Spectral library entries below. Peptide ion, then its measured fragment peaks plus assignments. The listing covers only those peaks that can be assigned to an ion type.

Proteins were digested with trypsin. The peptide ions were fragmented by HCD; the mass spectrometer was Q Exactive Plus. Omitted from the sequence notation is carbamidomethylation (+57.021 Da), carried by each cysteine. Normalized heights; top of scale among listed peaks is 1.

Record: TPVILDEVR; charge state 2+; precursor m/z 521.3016
  <843.492, 0.23> "y7"
  <744.424, 0.40> "y6"
  <631.340, 0.31> "y5"
  <518.256, 0.13> "y4"
  <403.230, 0.27> "y3"
  <310.211, 0.14> "int PVI"
  <298.176, 0.29> "b3"
  <280.165, 0.13> "b3-H2O"
  <274.187, 0.55> "y2"
  <257.161, 0.11> "y2-NH3"
  <199.107, 0.36> "b2"
  <181.096, 0.12> "b2-H2O"
  <175.119, 1.00> "y1"
  <171.112, 0.51> "a2"
  <158.092, 0.22> "y1-NH3"
Estimated confidence: 99%

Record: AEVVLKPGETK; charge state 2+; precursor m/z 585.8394
  <970.597, 0.05> "y9"
  <871.523, 0.13> "y8"
  <772.455, 0.18> "y7"
  <659.372, 0.16> "y6"
  <641.359, 0.04> "y6-H2O"
  <531.277, 0.80> "y5"
  <513.266, 0.16> "y5-H2O"
  <434.224, 0.05> "y4"
  <412.216, 0.05> "int KPGE"
  <399.223, 0.09> "b4"
  <385.171, 0.10> "int PGET"
  <371.228, 0.06> "a4"
  <300.155, 0.50> "b3"
  <284.124, 0.11> "int PGE"
  <272.159, 0.05> "a3"
  <248.160, 0.27> "y2"
  <242.186, 0.12> "int LK"
  <230.149, 0.07> "y2-H2O"
  <229.117, 0.04> "int EV"
  <213.159, 0.04> "int VL"
  <201.124, 0.05> "int EV-CO"
  <201.087, 1.00> "b2"
  <199.144, 0.13> "int VV"
  <185.165, 0.08> "int VL-CO"
  <173.092, 0.46> "a2"
  <171.149, 0.22> "int VV-CO"
  <155.081, 0.23> "int PG"
  <147.113, 0.19> "y1"
  <130.086, 0.17> "y1-NH3"
  <129.102, 0.78> "y1-H2O"
Estimated confidence: 99%

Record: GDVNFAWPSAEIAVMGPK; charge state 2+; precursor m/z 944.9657
  <1285.660, 0.18> "y12"
  <1099.579, 0.96> "y11"
  <602.335, 0.30> "y6"
  <587.242, 0.13> "b6-NH3"
  <533.231, 0.14> "b5"
  <531.297, 0.22> "y5"
  <498.257, 0.16> "int PSAEI"
  <432.227, 0.58> "y4"
  <415.197, 0.12> "y4-NH3"
  <385.171, 0.30> "int PSAE"
  <361.187, 0.25> "int VNF"
  <333.155, 0.47> "int NFA"
  <301.186, 0.39> "y3"
  <272.124, 0.19> "b3"
  <244.165, 0.23> "y2"
  <226.154, 0.14> "y2-H2O"
  <159.091, 0.88> "immonium W"
  <147.113, 0.26> "y1"
  <130.086, 0.16> "y1-NH3"
  <129.102, 0.53> "y1-H2O"
  <120.081, 1.00> "immonium F"
Estimated confidence: 99%

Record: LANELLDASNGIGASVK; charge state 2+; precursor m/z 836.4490
  <1131.596, 0.21> "y12"
  <1018.518, 0.27> "y11"
  <903.485, 0.20> "y10"
  <461.270, 0.31> "y5"
  <428.214, 0.16> "b4"
  <411.186, 0.17> "b4-NH3"
  <357.175, 0.27> "int NEL"
  <339.166, 0.23> "int NEL-H2O"
  <333.213, 0.19> "y3"
  <315.132, 0.15> "int ANE"
  <299.171, 0.29> "b3"
  <258.144, 0.14> "int ASV"
  <242.150, 0.14> "int IGA"
  <228.133, 0.38> "int GIG"
  <216.098, 0.29> "int GAS"
  <185.128, 0.48> "b2"
  <157.133, 0.40> "a2"
  <147.113, 0.65> "y1"
  <130.086, 0.44> "y1-NH3"
  <129.102, 1.00> "y1-H2O"
Estimated confidence: 99%